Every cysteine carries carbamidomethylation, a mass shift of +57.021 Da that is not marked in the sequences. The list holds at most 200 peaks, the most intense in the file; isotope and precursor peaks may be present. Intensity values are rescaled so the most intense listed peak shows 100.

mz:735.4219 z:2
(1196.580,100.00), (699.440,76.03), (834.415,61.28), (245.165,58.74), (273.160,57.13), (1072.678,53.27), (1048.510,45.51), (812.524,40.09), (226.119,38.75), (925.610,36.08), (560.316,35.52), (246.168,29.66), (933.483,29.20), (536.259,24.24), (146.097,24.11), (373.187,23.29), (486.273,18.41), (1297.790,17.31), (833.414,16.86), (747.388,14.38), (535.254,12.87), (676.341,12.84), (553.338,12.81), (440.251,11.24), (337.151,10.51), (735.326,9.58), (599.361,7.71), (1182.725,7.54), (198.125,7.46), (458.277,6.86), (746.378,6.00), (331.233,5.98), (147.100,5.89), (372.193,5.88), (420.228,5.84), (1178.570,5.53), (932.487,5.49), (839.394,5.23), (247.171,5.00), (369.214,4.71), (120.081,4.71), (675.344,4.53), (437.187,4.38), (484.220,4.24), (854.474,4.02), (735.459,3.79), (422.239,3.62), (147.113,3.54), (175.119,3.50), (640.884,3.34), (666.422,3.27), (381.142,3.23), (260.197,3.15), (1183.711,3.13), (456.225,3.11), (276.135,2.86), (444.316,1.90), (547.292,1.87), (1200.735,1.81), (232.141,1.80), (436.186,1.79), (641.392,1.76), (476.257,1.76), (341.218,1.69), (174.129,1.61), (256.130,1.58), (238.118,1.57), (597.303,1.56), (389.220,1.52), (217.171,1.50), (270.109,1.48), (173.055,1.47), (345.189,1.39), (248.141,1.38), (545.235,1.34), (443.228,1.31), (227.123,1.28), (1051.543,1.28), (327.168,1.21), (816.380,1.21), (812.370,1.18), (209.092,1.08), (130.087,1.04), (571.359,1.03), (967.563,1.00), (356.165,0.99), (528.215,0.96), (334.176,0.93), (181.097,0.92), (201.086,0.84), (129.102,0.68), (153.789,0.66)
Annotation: 120.081 -> F immonium, 129.102 -> y1-H2O, 130.087 -> y1-NH3, 147.113 -> y1, 173.055 -> b1, 238.118 -> int(PSA-H2O), 256.130 -> int(PSA), 260.197 -> y2, 270.109 -> b2, 331.233 -> y3, 341.218 -> y7-H2O²⁺, 369.214 -> int(IPSA), 373.187 -> int(PQF), 381.142 -> b3-NH3, 389.220 -> int(QFI), 440.251 -> int(PSAIA), 444.316 -> y4, 486.273 -> int(PQFI), 528.215 -> b4-NH3, 545.235 -> b4, 553.338 -> int(PSAIAI), 640.884 -> y12-NH3²⁺, 641.392 -> y12-NH3²⁺ isotope, 699.440 -> y7, 812.524 -> y8, 925.610 -> y9, 1072.678 -> y10, 1182.725 -> y11-H2O, 1183.711 -> y11-NH3, 1200.735 -> y11, 1297.790 -> y12
Peptide call: [Carbamyl]-EPQFIIPSAIAIK (confidence 90%)
Chemical formula: C69H112N16O19 | Calculated monoisotopic mass: 1468.8290 Da | Share of listed intensity explained: 33% | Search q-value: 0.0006 | Residues whose order the peaks leave open: P7-A9

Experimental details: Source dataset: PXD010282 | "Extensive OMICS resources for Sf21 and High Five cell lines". The study's record names Spodoptera frugiperda and Trichoplusia ni. Recorded for this sample: strain: High Five; material: cells; extract: tryptic peptides, high pH reversed-phase prefractionated; method: MaxQuant Andromeda peak list, HCD FTMS. Protein cleavage by trypsin. Processing: isotope clusters collapsed and converted to charge 1; other peaks left as measured.